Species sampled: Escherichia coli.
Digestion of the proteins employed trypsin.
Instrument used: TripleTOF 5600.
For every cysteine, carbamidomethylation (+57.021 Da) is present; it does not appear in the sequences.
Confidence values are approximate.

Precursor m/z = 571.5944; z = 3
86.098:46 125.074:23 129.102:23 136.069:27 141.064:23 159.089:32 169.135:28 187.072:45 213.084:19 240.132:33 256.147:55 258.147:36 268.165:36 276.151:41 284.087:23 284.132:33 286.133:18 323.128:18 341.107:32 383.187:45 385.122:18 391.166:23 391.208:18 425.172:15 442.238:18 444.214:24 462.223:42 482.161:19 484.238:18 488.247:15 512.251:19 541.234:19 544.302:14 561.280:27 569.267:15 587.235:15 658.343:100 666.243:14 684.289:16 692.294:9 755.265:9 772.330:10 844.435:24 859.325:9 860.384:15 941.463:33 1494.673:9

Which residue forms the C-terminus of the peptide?
It is lysine (K).

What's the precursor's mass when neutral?
M = (m/z − 1.00728) × 3 = 1711.761 Da.

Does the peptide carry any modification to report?
No, none.

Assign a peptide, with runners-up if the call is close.
  GEGDIDNAPWPVADEK, almost certain

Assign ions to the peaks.
658.343,y6
86.098,L/I immonium
187.072,b2
462.223,y4
276.151,y2
268.165,int. PVA
258.147,y2-H2O
941.463,y8
341.107,b4-H2O
561.280,y5
444.214,y4-H2O
844.435,y7
129.102,y1-H2O
587.235,b6

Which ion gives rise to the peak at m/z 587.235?
What appears at m/z 587.235 is b6, namely the first 6 residues (GEGDID), charge 1+.

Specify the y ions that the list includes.
y2, y4, y5, y6, y7 and y8.